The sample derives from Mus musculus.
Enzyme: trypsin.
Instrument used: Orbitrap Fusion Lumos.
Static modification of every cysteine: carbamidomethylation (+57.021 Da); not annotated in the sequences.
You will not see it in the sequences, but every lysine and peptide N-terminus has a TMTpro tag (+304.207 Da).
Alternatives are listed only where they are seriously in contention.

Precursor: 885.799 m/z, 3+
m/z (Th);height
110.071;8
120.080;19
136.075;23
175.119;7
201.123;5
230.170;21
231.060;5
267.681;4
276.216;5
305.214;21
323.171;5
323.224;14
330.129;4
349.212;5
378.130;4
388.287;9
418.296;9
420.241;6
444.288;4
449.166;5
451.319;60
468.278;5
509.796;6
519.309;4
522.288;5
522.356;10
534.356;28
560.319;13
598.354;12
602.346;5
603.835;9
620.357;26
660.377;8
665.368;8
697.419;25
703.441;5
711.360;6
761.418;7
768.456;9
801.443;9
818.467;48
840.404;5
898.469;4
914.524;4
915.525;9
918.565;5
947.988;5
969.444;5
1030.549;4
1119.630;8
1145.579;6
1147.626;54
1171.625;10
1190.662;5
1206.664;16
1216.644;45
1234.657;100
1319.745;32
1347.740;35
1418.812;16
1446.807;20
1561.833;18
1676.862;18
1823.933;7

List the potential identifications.
RLEDLSESIVN[Deamidated]DFAYM[Oxidation]K
ID confidence: 98%

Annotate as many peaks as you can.
y1	451.319
y2	598.354
y3	761.418
b3	703.441
b4	818.467
b6++	509.796
b7	1147.626
b8	1234.657
b9	1347.740
b10	1446.807
b11	1561.833
b12	1676.862
b13	1823.933
b14++	947.988
y2-CH4SO	534.356
y3-CH4SO	697.419
y4-CH4SO	768.456
y5-CH4SO	915.525
y6-CH4SO	1030.549
y7-CH4SO	1145.579
b4-NH3	801.443
b5-NH3	914.524
b8-H2O	1216.644
b9-H2O++	665.368
a7	1119.630
a8	1206.664
a9	1319.745
a10	1418.812
internal LS	201.123
internal N[Deamidated]D	231.060
internal VN[Deamidated]D	330.129
internal N[Deamidated]DF	378.130
internal N[Deamidated]DFA	449.166
Imm-F	120.080
Imm-Y	136.075
intact tag	305.214

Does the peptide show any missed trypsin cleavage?
1 missed, following R1.

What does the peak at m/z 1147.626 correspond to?
Assignment for m/z 1147.626: b7, i.e. the first 7 residues (RLEDLSE), charge 1+.

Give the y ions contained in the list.
y1, y2 and y3.